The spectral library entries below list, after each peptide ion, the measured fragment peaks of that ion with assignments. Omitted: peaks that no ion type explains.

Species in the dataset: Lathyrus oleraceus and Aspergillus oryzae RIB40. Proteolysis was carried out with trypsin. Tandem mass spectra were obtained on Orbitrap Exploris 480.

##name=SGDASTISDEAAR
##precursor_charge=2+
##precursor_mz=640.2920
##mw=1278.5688
m=1020.5007 h=13 y10
m=949.4592 h=100 y9
m=862.4280 h=60 y8
m=761.3825 h=53 y7
m=648.2966 h=99 y6
m=331.1240 h=24 b4
m=303.1317 h=15 a4
m=145.0614 h=16 b2
$$$$
Certainty: confident, 99%

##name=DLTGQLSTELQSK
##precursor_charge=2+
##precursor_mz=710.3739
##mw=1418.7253
m=1191.6271 h=32 y11
m=1090.5701 h=49 y10
m=1033.5524 h=30 y9
m=905.4863 h=69 y8
m=792.4057 h=97 y7
m=705.3863 h=23 y6
m=475.2928 h=20 y4
m=369.1777 h=15 b4-H2O
m=362.2066 h=20 y3
m=330.1681 h=24 b3
m=287.1365 h=50 internal TGQ
m=234.1451 h=30 y2
m=229.1193 h=53 b2
m=201.1230 h=100 a2
m=147.1130 h=22 y1
m=129.1028 h=17 y1-H2O
$$$$
Certainty: fairly confident, 90%

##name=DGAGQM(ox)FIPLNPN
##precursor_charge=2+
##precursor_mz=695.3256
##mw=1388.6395
m=933.4123 h=2 b9
m=836.3610 h=14 b8
m=819.3386 h=4 b8-NH3
m=818.3505 h=6 b8-H2O
m=808.3679 h=4 a8
m=772.3625 h=6 b8-CH4SO
m=723.2756 h=11 b7
m=705.2690 h=6 b7-H2O
m=659.2805 h=4 b7-CH4SO
m=576.2088 h=5 b6
m=559.1838 h=2 b6-NH3
m=558.1956 h=2 b6-H2O
m=554.2945 h=19 y5
m=537.2672 h=6 y5-NH3
m=408.1935 h=4 internal M(ox)FI
m=344.1565 h=9 y3
m=333.1225 h=2 internal GQM(ox)
m=327.1291 h=4 y3-NH3
m=325.1870 h=21 internal PLN
m=295.1110 h=2 internal M(ox)F
m=244.0931 h=2 b3
m=230.1134 h=100 y2
m=213.0869 h=10 y2-NH3
m=212.1023 h=4 y2-H2O
m=211.1441 h=4 internal IP
m=183.1493 h=3 internal IP-CO
m=173.0560 h=3 b2
m=133.0610 h=6 y1
m=120.0810 h=3 imm. F
$$$$
Certainty: confident, 99%

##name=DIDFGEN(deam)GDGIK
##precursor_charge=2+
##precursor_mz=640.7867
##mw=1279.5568
m=1052.4517 h=41 y10
m=937.4340 h=27 y9
m=790.3599 h=39 y8
m=733.3408 h=10 y7
m=604.3011 h=26 y6
m=489.2673 h=8 y5
m=376.1875 h=8 internal IDF
m=344.1460 h=24 b3
m=317.2205 h=9 y3
m=286.1410 h=10 internal DGI
m=229.1186 h=31 b2
m=201.1233 h=100 a2
m=171.1132 h=14 internal GI
m=147.1136 h=20 y1
m=120.0807 h=26 imm. F
$$$$
Certainty: confident, 99%

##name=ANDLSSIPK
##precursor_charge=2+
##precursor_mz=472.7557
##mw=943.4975
m=759.4133 h=35 y7
m=644.4046 h=20 y6
m=531.3159 h=29 y5
m=343.1616 h=19 internal NDL
m=301.1148 h=15 b3
m=284.0903 h=17 b3-NH3
m=244.1646 h=100 y2
m=226.1552 h=16 y2-H2O
m=186.0875 h=15 b2
m=169.0615 h=20 b2-NH3
m=147.1138 h=33 y1
m=129.1024 h=92 y1-H2O
$$$$
Certainty: confident, 99%